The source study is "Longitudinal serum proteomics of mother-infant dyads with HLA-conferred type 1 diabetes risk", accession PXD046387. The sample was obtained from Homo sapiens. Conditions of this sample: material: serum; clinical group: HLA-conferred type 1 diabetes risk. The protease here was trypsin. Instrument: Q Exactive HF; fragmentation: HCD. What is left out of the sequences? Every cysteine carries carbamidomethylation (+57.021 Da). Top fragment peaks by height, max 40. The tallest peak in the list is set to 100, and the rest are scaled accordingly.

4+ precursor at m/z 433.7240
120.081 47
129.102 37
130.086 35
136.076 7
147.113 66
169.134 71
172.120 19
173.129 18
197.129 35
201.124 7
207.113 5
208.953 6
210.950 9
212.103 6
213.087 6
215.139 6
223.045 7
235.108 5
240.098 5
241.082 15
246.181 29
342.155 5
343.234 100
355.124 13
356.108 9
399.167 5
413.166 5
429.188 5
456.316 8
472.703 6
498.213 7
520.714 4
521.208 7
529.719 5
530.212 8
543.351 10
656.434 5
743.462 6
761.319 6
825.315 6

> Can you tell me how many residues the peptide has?
It has 15 residues.

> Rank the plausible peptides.
QEDM[Oxidation]KGHFSISIPVK
Estimated probability: 99%

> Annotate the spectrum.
[(120.081, "imm F"), (129.102, "y1-H2O"), (130.086, "y1-NH3"), (147.113, "y1"), (169.134, "internal-PV-CO"), (172.120, "y3++"), (173.129, "internal-SI-CO"), (197.129, "internal-PV"), (201.124, "internal-SI"), (207.113, "internal-FS-CO"), (235.108, "internal-FS"), (240.098, "b2-H2O"), (241.082, "b2-NH3"), (246.181, "y2"), (342.155, "internal-GHF"), (343.234, "y3"), (355.124, "b3-H2O"), (356.108, "b3-NH3"), (413.166, "b7-NH3++"), (429.188, "internal-GHFS"), (456.316, "y4"), (529.719, "b9-H2O++"), (530.212, "b9-NH3++"), (543.351, "y5"), (656.434, "y6"), (743.462, "y7"), (825.315, "b7-NH3")]

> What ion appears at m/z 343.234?
At m/z 343.234 the ion is y3, which denotes the last 3 residues (PVK), charge 1+.

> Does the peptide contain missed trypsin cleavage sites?
Yes: after K5 (1 in all).

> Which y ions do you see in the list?
y1, y2, y3, y4, y5, y6 and y7.

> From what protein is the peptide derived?
Alpha-2-macroglobulin (A2M, P01023), residues 517 to 531.